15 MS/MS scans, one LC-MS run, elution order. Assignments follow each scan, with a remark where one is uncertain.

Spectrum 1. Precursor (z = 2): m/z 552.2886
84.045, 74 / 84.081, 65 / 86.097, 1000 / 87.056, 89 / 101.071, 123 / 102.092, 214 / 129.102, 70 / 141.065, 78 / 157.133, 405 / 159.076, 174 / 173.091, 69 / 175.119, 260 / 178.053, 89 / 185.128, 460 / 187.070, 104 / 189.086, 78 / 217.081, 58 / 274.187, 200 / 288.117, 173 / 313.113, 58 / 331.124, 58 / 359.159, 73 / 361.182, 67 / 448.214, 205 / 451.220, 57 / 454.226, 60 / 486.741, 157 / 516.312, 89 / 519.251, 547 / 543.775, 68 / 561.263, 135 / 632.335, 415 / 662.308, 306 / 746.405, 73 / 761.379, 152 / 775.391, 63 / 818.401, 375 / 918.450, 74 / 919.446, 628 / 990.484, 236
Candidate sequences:
- IATGEIASGER 0.99
Modified residues: none
Residues the ladder does not order: G9-E10
Assigned peaks: 84.045: immonium E-H2O; 86.097: immonium L/I; 141.065: int(TG-H2O); 157.133: a2; 159.076: int(TG); 173.091: int(AT); 175.119: y1; 185.128: b2; 187.070: int(GE); 288.117: int(TGE); 361.182: y3; 448.214: y4; 451.220: y9-H2O^2+; 454.226: b5-H2O; 486.741: y10-H2O^2+; 519.251: y5; 543.775: precursor-NH3^2+; 632.335: y6; 761.379: y7; 818.401: y8; 919.446: y9; 990.484: y10
Likely also present: DTNLTGDDVR, 2+, precursor 553.26. Ions: 217.081: b2; 274.187: y2; 331.124: b3; 561.263: y5; 662.308: y6; 775.391: y7

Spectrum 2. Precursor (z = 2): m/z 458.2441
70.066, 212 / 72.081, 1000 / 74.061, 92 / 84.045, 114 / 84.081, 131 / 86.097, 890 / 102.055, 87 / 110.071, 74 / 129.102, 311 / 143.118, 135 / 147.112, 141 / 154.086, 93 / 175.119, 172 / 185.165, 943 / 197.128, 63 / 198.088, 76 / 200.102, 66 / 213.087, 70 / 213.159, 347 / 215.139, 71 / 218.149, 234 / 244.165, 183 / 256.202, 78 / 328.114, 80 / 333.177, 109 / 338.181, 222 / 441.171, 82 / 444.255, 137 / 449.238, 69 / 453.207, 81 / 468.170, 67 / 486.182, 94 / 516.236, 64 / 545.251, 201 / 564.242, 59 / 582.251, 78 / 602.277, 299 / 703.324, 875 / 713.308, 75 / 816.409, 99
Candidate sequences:
- VLTGPDDAK 0.99
Modified residues: none
Residues the ladder does not order: P5-D6
Assigned peaks: 70.066: immonium P; 72.081: immonium V; 74.061: immonium T; 84.081: immonium K-NH3; 86.097: immonium L/I; 129.102: y1-H2O; 147.112: y1; 185.165: a2; 197.128: int(LT-H2O); 213.087: int(PD); 213.159: b2; 215.139: int(LT); 218.149: y2; 328.114: int(PDD); 333.177: y3; 449.238: precursor-H2O^2+; 545.251: y5; 602.277: y6; 703.324: y7; 816.409: y8

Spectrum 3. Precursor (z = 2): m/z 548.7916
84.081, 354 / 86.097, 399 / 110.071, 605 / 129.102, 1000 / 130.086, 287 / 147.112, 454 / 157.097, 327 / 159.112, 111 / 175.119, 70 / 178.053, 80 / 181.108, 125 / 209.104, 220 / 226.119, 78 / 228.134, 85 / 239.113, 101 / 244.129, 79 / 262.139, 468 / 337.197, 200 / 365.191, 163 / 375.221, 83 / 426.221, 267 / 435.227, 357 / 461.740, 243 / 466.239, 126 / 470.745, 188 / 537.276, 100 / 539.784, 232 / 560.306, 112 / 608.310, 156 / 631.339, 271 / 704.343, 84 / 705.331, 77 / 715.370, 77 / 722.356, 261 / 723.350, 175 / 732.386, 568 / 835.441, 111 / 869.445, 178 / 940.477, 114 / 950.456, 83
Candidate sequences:
- GVAHTAANIDK 0.99
Modified residues: none
Residues the ladder does not order: G1-V2
Assigned peaks: 84.081: immonium K-NH3; 86.097: immonium L/I; 110.071: immonium H; 129.102: a2; 130.086: y1-NH3; 147.112: y1; 157.097: b2; 181.108: int(AH-CO); 209.104: int(AH); 228.134: b3; 239.113: int(HT); 244.129: y2-H2O; 262.139: y2; 337.197: a4; 365.191: b4; 375.221: y3; 426.221: y8-H2O^2+; 435.227: y8^2+; 461.740: y9-H2O^2+; 466.239: b5; 470.745: y9^2+; 537.276: b6; 539.784: precursor-H2O^2+; 560.306: y5; 608.310: b7; 631.339: y6; 704.343: b8-H2O; 705.331: b8-NH3; 722.356: b8; 732.386: y7; 835.441: b9; 869.445: y8; 940.477: y9; 950.456: b10

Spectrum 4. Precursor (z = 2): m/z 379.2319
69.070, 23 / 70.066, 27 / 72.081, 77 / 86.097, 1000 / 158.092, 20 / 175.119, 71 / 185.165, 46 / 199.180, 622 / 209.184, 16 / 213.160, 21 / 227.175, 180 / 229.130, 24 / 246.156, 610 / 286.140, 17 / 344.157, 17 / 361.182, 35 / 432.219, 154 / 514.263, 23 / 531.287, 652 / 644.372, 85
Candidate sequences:
- IIVADAR 0.99
Modified residues: none
Residues the ladder does not order: none
Assigned peaks: 72.081: immonium V; 86.097: immonium L/I; 158.092: y1-NH3; 175.119: y1; 185.165: int(IV-CO); 199.180: a2; 213.160: int(IV); 227.175: b2; 229.130: y2-NH3; 246.156: y2; 286.140: int(VAD); 344.157: y3-NH3; 361.182: y3; 432.219: y4; 514.263: y5-NH3; 531.287: y5; 644.372: y6

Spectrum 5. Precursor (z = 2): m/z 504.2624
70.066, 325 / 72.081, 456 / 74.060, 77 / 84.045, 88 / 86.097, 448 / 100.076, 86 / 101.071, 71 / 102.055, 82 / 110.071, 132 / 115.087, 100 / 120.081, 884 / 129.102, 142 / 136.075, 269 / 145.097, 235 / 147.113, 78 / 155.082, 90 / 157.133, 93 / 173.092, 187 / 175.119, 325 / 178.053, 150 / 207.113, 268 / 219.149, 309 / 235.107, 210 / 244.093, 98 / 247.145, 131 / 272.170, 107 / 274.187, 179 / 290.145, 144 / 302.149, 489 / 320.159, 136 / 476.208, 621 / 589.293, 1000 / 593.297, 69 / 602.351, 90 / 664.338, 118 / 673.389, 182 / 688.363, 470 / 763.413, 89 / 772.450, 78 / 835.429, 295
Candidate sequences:
- ATFVIGEDR 0.99
Modified residues: none
Residues the ladder does not order: A1-T2, G6-E7
Assigned peaks: 72.081: immonium V; 74.060: immonium T; 84.045: immonium E-H2O; 86.097: immonium L/I; 102.055: immonium E; 120.081: immonium F; 145.097: a2; 155.082: b2-H2O; 173.092: b2; 175.119: y1; 219.149: int(FV-CO); 247.145: int(FV); 290.145: y2; 302.149: b3-H2O; 320.159: b3; 476.208: y4; 589.293: y5; 688.363: y6; 835.429: y7

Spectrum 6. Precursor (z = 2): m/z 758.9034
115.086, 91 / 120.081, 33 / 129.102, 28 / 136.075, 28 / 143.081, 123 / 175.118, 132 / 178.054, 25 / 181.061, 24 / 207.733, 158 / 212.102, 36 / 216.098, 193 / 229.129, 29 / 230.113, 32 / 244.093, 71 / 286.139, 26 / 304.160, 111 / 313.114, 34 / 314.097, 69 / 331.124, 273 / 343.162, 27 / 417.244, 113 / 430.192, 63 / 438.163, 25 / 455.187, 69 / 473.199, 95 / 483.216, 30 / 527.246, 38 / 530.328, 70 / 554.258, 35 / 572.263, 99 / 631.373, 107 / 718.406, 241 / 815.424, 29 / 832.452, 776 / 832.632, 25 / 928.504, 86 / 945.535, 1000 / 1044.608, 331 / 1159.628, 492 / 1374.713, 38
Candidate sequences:
- AASQDVINSTLIER 0.99
Modified residues: none
Residues the ladder does not order: none
Assigned peaks: 115.086: a2; 143.081: b2; 175.118: y1; 212.102: b3-H2O; 216.098: int(SQ); 230.113: b3; 244.093: int(QD); 304.160: y2; 313.114: int(SQD-H2O); 331.124: int(SQD); 343.162: int(QDV); 417.244: y3; 430.192: int(SQDV); 455.187: b5-H2O; 473.199: b5; 530.328: y4; 554.258: b6-H2O; 572.263: b6; 631.373: y5; 718.406: y6; 815.424: y7-NH3; 832.452: y7; 928.504: y8-NH3; 945.535: y8; 1044.608: y9; 1159.628: y10; 1374.713: y12

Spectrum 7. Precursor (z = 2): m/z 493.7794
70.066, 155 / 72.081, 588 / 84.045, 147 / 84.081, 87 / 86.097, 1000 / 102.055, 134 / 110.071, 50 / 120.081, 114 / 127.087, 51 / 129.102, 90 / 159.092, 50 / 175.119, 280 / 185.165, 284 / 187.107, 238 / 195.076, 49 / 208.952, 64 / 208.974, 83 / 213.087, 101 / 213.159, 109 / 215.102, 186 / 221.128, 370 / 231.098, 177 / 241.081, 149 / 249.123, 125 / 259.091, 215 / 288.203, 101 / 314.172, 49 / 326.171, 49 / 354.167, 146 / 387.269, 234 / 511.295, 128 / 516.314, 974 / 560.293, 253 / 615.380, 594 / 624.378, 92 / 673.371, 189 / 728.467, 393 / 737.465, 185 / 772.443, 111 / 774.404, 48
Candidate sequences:
- EELVEVLR 0.99
Modified residues: none
Residues the ladder does not order: none
Assigned peaks: 72.081: immonium V; 84.045: immonium E-H2O; 86.097: immonium L/I; 102.055: a1; 175.119: y1; 185.165: int(LV-CO); 213.159: int(LV); 231.098: a2; 241.081: b2-H2O; 259.091: b2; 288.203: y2; 354.167: b3-H2O; 387.269: y3; 516.314: y4; 615.380: y5; 728.467: y6

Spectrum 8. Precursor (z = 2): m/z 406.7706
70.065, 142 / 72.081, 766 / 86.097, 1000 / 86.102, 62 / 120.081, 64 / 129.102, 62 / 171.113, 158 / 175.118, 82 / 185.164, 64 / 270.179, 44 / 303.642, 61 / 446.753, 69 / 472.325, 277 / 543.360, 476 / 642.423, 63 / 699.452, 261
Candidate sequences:
- LGVAAILR 0.99
Modified residues: none
Residues the ladder does not order: A5-L7
Assigned peaks: 72.081: immonium V; 86.097: immonium L/I; 171.113: b2; 175.118: y1; 270.179: b3; 472.325: y4; 543.360: y5; 642.423: y6; 699.452: y7

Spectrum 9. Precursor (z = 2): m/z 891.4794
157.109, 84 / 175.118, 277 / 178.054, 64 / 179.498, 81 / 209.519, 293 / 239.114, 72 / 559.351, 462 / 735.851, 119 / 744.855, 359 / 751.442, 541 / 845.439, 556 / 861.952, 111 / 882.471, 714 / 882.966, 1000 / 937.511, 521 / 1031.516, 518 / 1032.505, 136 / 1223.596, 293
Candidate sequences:
- RPVVIADADGNDTIAVR 0.90
Modified residues: none
Residues the ladder does not order: R1-D7, A8-D9, G10-D12, T13-V16
Assigned peaks: 157.109: y1-H2O; 175.118: y1; 559.351: y5; 751.442: b7; 845.439: y8; 882.471: precursor-H2O^2+; 882.966: precursor-NH3^2+; 937.511: b9; 1031.516: y10; 1223.596: b12

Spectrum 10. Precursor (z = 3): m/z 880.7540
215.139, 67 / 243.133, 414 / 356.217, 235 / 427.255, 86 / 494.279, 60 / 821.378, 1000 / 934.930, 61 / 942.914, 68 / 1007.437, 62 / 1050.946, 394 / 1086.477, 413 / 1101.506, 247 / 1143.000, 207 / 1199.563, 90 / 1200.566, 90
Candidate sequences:
- LEILASEQDPAVSEAFSEDDYRR 0.90
Modified residues: none
Residues the ladder does not order: L1-E2, Q8-D9, P10-D20, Y21-R23
Assigned peaks: 215.139: a2; 243.133: b2; 356.217: b3; 427.255: int(EILA); 494.279: y3; 821.378: y14^2+; 942.914: y16^2+; 1007.437: y17^2+; 1050.946: y18^2+; 1086.477: y19^2+; 1143.000: y20^2+; 1199.563: y21^2+

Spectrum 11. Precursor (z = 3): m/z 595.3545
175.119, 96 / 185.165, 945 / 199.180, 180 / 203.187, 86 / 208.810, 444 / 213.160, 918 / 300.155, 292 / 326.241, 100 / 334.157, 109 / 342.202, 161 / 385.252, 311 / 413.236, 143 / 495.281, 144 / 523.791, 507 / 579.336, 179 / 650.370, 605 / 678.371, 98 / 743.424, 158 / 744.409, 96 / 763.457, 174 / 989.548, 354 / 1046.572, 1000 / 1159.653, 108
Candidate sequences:
- LVLLDAIGPEIAGHPLR 0.99
Modified residues: none
Residues the ladder does not order: L1-V2, L4-A6, P9-E10, G13-H14, P15-L16
Assigned peaks: 175.119: y1; 185.165: a2; 213.160: b2; 300.155: int(LDA); 326.241: b3; 342.202: int(LLD); 385.252: y3; 413.236: int(LLDA); 495.281: y9^2+; 523.791: y10^2+; 579.336: y5; 650.370: y6; 763.457: y7; 989.548: y9; 1046.572: y10; 1159.653: y11

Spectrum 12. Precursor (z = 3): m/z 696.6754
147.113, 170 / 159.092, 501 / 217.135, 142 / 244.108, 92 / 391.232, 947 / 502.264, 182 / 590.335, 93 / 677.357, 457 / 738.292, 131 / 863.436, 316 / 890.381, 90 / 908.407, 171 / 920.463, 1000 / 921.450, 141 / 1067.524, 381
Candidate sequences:
- VSTGDYDVALFGWSAQPFK 0.99
Modified residues: none
Residues the ladder does not order: V1-D7, V8-A9, A15-Q16, P17-F18
Assigned peaks: 147.113: y1; 159.092: immonium W; 244.108: int(GW); 391.232: y3; 502.264: y4-NH3; 590.335: y5; 677.357: y6; 738.292: b7; 863.436: y7; 890.381: b9-H2O; 908.407: b9; 920.463: y8; 1067.524: y9

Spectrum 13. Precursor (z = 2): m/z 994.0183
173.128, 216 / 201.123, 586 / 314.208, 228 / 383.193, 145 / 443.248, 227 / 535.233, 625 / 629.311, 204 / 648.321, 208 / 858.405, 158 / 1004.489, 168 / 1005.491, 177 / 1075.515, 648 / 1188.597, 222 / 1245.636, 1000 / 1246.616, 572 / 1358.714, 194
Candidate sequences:
- SLLEADLGLAEQVISDDAK 0.99
Modified residues: none
Residues the ladder does not order: S1-L2, A5-D6, E11-V13, S15-K19
Assigned peaks: 173.128: a2; 201.123: b2; 314.208: b3; 443.248: b4; 535.233: y5; 629.311: b6; 648.321: y6; 858.405: y8-NH3; 1004.489: y9; 1005.491: y9 isotope; 1075.515: y10; 1188.597: y11; 1245.636: y12; 1358.714: y13

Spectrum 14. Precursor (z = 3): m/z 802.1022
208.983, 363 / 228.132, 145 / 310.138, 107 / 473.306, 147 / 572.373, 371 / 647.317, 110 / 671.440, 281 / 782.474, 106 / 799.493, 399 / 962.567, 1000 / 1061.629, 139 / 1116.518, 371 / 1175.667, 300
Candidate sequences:
- FKANGEPETAAINVYQVVGGVIK 0.90
Modified residues: none
Residues the ladder does not order: F1-E6, P7-A11, G19-K23
Assigned peaks: 228.132: int(IN); 473.306: y5; 572.373: y6; 647.317: b6; 671.440: y7; 782.474: y8-NH3; 799.493: y8; 962.567: y9; 1061.629: y10; 1116.518: b11; 1175.667: y11

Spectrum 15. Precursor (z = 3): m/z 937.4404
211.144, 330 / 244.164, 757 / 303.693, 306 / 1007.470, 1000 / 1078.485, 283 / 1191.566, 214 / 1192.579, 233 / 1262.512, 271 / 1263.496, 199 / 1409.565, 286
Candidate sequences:
- AAEGTAM(ox)ELEDGAFPLLAGTDIFDDPK 0.60
Assigned peaks: 211.144: int(PL); 244.164: y2; 1007.470: y9; 1078.485: y10; 1191.566: y11; 1192.579: y11 isotope; 1262.512: b13; 1409.565: b14

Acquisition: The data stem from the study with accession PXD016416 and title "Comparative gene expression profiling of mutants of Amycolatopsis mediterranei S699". The sample under study is from Amycolatopsis mediterranei S699. Sample details: material: cells. Proteins were proteolysed with trypsin. Mass spectrometer: Q Exactive.